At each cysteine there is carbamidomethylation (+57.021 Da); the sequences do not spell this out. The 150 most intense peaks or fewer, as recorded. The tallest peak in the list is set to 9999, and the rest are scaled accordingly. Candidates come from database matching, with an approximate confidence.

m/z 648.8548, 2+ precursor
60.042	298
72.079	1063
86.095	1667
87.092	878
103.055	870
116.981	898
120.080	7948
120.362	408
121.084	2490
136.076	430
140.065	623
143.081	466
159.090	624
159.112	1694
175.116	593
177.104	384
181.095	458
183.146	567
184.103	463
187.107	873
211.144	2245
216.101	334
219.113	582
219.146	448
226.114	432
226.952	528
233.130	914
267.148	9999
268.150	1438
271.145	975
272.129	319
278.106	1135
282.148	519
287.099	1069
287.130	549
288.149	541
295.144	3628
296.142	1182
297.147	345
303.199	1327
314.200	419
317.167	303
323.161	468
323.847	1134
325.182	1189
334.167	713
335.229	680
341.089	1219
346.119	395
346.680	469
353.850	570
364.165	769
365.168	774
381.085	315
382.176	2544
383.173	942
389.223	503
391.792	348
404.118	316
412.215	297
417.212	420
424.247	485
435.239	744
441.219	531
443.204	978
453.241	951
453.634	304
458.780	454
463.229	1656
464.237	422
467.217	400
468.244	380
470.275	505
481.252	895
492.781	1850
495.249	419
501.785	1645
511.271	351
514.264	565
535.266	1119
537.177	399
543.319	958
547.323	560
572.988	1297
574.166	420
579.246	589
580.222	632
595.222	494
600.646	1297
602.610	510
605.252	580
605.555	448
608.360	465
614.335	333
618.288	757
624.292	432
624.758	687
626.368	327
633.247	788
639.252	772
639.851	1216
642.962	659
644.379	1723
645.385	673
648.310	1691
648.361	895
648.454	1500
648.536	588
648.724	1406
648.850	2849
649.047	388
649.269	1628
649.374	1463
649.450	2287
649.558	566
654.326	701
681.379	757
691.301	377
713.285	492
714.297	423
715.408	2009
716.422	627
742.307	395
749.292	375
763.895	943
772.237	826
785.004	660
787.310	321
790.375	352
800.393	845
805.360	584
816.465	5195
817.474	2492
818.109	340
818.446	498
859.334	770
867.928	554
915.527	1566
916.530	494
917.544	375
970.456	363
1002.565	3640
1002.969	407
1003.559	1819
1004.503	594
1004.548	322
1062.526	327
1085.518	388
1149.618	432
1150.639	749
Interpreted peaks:
y3+ +GVK	303.199
y5+ +LM	547.323
y6+ +P	644.379
y7+ +A	715.408
y8+ +T	816.465
y9+ +V	915.527
y10+ +S	1002.565
y10++	501.785
y11+ +F	1149.618
b2+ +FF	295.144
b3+ +S	382.176
b4+ +V	481.252
y4-NH3+	417.212
y10-H2O++	492.781
b3-H2O+	364.165
b4-H2O+	463.229
a2+	267.148
precursor-H2O++	639.851
precursor++	648.850
internal-SV-CO	159.112
internal-SV	187.107
internal-PL	211.144
imm V	72.079
imm L/I	86.095
imm F	120.080
a2+ isotope	268.150
b4-H2O+ isotope	464.237
y6+ isotope	645.385
y8+ isotope	817.474
y9+ isotope	916.530
Putative IDs: {"FFSVTAPLMGVK": "confident"}
Formula: C62H97N13O15S; Theoretical neutral mass: 1295.6948 Da; Explained intensity: 44%; Bonds covered: 8 of 11; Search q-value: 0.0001; Organism: Haloferax mediterranei; Observed mass: 1295.695 Da; Order taken from the database: L8-M9, G10-K12

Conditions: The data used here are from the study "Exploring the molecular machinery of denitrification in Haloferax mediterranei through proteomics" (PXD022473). Sample origin: Haloferax mediterranei ATCC 33500. Conditions of this sample: strain: R-4 (ATCC 33500); material: membrane fraction (detergent micelles); genotype: wild type; treatment: anaerobic with 50 mM nitrate (denitrifying); time: 6 days anaerobic incubation; medium: 20% salt water with 0.5% yeast extract; extract: Triton X-100 solubilised membrane proteins; method: reversed-phase peptide LC, positive ESI QTOF, Auto MS/MS. Proteolysis was carried out with trypsin. Fragmentation was carried out by CID.